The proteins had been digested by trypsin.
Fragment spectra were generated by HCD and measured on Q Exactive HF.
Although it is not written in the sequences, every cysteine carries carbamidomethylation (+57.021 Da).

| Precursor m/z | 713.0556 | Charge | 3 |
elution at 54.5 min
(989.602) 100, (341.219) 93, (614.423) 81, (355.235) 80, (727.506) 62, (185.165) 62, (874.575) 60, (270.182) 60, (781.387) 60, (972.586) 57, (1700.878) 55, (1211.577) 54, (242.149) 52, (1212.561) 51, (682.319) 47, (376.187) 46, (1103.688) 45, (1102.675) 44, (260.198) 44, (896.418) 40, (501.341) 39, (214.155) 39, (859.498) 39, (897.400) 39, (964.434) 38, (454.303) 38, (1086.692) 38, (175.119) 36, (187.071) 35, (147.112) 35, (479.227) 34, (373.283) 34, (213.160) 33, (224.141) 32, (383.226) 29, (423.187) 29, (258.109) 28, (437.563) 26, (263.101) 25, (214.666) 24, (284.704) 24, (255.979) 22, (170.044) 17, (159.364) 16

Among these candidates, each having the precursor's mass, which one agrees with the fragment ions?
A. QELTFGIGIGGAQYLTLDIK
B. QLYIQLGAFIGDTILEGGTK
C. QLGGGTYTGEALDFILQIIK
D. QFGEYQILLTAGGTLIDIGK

QLGGGTYTGEALDFILQIIK, candidate C. The b and y ions that match come to 3 for A, 2 for B, 11 for C and 1 for D.

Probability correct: 0.99
Peak identities: 989.602 = y8, 614.423 = y5, 355.235 = int. ILQ, 727.506 = y6, 874.575 = y7, 972.586 = y8-NH3, 242.149 = b2, 376.187 = int. LDF, 1103.688 = y9 isotope, 1102.675 = y9, 260.198 = y2, 501.341 = y4, 214.155 = a2, 964.434 = b10, 147.112 = y1, 373.283 = y3, 224.141 = b2-H2O, 423.187 = int. GTYT, 258.109 = int. GEA